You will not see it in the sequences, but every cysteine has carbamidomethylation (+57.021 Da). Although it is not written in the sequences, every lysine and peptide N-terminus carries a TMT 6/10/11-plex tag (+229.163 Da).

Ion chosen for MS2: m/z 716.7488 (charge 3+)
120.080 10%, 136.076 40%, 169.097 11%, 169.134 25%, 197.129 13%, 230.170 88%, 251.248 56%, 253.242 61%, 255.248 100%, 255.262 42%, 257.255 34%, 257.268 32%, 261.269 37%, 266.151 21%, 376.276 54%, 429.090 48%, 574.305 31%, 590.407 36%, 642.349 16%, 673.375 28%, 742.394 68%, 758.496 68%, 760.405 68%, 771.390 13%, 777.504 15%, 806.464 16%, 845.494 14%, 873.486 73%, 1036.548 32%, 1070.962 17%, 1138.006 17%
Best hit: QESVSLYPVSAPATLK
Estimated confidence: very strong, 99%
Also possible: nothing close
PTMs: only the fixed ones
Precursor mass error: +0.1 ppm
Explained intensity: 55%
Bonds covered: 8 of 15
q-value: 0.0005
Protein match: STEAP family member 4 (A0A3Q2FQP2)
Protein positions: 7-22
Organism: Cyprinodon variegatus
Ions assigned: 136.08 -> imm. Y; 169.10 -> internal-AP; 169.13 -> internal-PV-CO; 197.13 -> internal-PV; 230.17 -> tag ion; 376.28 -> y(1); 574.31 -> b(3); 590.41 -> y(3); 673.38 -> b(4); 742.39 -> b(5)-H2O; 758.50 -> y(5); 760.41 -> b(5); 845.49 -> a(6); 873.49 -> b(6); 1036.55 -> b(7)

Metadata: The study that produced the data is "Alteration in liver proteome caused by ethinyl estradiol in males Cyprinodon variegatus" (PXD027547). Biological source: Cyprinodon variegatus. Cleavage enzyme: trypsin. Instrument for these spectra: LTQ Orbitrap Elite.